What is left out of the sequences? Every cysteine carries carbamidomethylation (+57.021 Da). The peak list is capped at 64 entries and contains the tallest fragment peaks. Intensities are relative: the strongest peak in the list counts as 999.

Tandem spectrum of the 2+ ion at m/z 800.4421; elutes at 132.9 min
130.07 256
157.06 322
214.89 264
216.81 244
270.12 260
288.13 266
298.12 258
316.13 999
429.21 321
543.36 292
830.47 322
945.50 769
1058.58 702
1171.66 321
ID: EWLIIDATDVVLGR (90%)
Mods: none
Calculated mass: 1598.8668 Da
Precursor error: +1.8 ppm
Explained intensity: 76%
Bonds covered: 6 of 13
Neutral mass: 1598.870 Da
Order not fixed by the main ion series: E1-W2, A7-D9, V10-R14
Peak identities:
ion	m/z
y5	543.36
y8	830.47
y9	945.50
y10	1058.58
y11	1171.66
b2	316.13
b3	429.21
b2-H2O	298.12
a2	288.13

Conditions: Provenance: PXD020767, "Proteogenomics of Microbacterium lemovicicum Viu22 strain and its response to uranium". Sample from Microbacterium sp. LEw-1055. Conditions of this sample: strain: Viu22. Protein digestion was performed with trypsin. Which instrument? Q Exactive HF.